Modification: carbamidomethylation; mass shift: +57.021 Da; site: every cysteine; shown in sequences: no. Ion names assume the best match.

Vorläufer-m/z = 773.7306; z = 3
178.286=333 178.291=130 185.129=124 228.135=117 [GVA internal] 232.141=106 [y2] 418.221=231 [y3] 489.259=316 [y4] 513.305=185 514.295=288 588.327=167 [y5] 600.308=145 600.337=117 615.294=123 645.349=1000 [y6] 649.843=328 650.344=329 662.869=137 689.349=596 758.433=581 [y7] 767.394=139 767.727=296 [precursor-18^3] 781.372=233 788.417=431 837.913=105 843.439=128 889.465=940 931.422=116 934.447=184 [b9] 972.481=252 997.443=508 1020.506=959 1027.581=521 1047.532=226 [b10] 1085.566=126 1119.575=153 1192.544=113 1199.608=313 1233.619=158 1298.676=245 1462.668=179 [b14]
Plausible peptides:
1) AGGMYLNQVIENGDVLGVAWGR: 90%
Modifications: none
Monoisotopic mass: 2318.1478 Da
Share of listed intensity explained: 29%
Protein match: Uncharacterized transcriptional regulator YjhU (yjhU, P39356)
Location: 109-130
Observed mass: 2318.170 Da
Likely also present: LASQLSGWELNVMTVDDLQAK/3 at m/z 773.40, with b2 at 185.129; b5 at 513.305; b6 at 600.337; y6 at 689.349; y7 at 788.417; b8 at 843.439; y8 at 889.465; b9 at 972.481; y9 at 1020.506; b10 at 1085.566; y10 at 1119.575; b11 at 1199.608; y11 at 1233.619; b12 at 1298.676

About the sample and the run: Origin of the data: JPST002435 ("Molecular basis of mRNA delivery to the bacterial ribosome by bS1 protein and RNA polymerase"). Biological source: Escherichia coli. The sample: fraction: peptide SEC fraction 8. Digestion: trypsin. Measured on Orbitrap Fusion Lumos (HCD).